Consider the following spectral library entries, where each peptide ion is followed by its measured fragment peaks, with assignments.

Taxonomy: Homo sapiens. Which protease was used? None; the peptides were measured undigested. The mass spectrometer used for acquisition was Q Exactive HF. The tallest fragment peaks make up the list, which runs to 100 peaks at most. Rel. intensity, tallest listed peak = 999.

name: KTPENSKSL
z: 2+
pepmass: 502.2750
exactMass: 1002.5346
mz_values: [129.1026, 132.1023, 151.0870, 171.1134, 173.1289, 178.1515, 185.1289, 201.1240, 212.1401, 213.1242, 216.1351, 219.1347, 226.1557, 227.1034, 230.1506, 313.1517, 330.1780, 341.1465, 347.2299, 418.7183, 428.1788, 434.2622, 447.8417, 457.2896, 484.2661, 539.2478, 548.3058, 556.2744, 607.2856, 639.3123, 640.2960, 643.3067, 657.3228, 661.3176, 674.3486, 677.3489, 729.4017, 750.3800, 756.3913, 757.3749, 767.4071, 768.3917, 774.4016, 785.4179, 854.4382, 857.4388, 872.4510, 875.4498, 885.4346, 890.4601, 985.5344, 987.5225, 1003.1981, 1003.4733, 1003.5441]
intensity_values: [471, 13, 11, 12, 10, 16, 22, 16, 50, 15, 11, 80, 23, 11, 125, 10, 12, 15, 16, 10, 32, 14, 12, 12, 10, 15, 43, 136, 15, 19, 11, 63, 49, 17, 14, 25, 17, 13, 40, 16, 12, 13, 999, 123, 51, 35, 77, 212, 15, 54, 211, 16, 27, 37, 929]
label: [null, "y1", null, null, null, null, null, "y2-H2O", "b2-H2O", "b2-NH3", "internal SK", "y2", null, "internal PE", "b2", null, "internal NSK", "internal PEN", "y3", null, "internal PENS", "y4", null, null, null, null, "y5", "internal PENSK", null, "b6-H2O", "b6-NH3", "internal PENSKS", "b6", null, null, "y6", null, null, "y7-H2O", "y7-NH3", "b7-H2O", "b7-NH3", "y7", "b7", "b8-H2O", "y8-H2O", "b8", "y8", null, null, null, null, null, null, "precursor"]
How sure: 0.99